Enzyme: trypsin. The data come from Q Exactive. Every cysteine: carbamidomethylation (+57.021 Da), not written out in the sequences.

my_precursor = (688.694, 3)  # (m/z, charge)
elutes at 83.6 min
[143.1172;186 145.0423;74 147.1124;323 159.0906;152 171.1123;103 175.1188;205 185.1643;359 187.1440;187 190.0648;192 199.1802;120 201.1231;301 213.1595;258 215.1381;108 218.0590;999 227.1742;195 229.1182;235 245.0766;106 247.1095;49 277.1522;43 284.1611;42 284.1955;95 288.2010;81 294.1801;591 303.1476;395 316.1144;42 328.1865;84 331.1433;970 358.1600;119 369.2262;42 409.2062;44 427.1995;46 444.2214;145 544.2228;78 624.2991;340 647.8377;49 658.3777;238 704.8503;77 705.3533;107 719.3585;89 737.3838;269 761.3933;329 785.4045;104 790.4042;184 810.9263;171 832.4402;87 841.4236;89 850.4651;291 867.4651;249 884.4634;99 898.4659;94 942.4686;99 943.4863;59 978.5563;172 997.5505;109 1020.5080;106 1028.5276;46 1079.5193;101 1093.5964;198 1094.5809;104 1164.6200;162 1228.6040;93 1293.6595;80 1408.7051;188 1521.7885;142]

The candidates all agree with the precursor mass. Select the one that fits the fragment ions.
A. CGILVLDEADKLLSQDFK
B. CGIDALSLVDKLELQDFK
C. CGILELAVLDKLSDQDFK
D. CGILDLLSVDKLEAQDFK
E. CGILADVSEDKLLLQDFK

A, peptide CGILVLDEADKLLSQDFK. Match counts for b and y ions: 19 for A, 6 for B, 8 for C, 8 for D and 8 for E.

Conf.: firm
Peak annotations: {"143.1172": "internal-GI-CO", "147.1124": "y1", "171.1123": "internal-GI", "185.1643": "internal-LV-CO", "190.0648": "a2", "199.1802": "internal-IL-CO", "201.1231": "internal-LS", "213.1595": "internal-LV", "218.0590": "b2", "227.1742": "internal-IL", "229.1182": "internal-LD", "245.0766": "internal-DE", "277.1522": "y2-NH3", "284.1955": "internal-GIL", "294.1801": "y2", "303.1476": "a3", "316.1144": "internal-DEA", "328.1865": "internal-VLD", "331.1433": "b3", "358.1600": "internal-LDE", "409.2062": "y3", "444.2214": "b4", "624.2991": "y5", "704.8503": "y12++", "705.3533": "y12++ isotope", "719.3585": "y6-H2O", "737.3838": "y6", "761.3933": "y13++", "810.9263": "y14++", "832.4402": "y7-H2O", "850.4651": "y7", "867.4651": "y15++", "978.5563": "y8", "1093.5964": "y9", "1164.6200": "y10", "1293.6595": "y11", "1408.7051": "y12", "1521.7885": "y13"}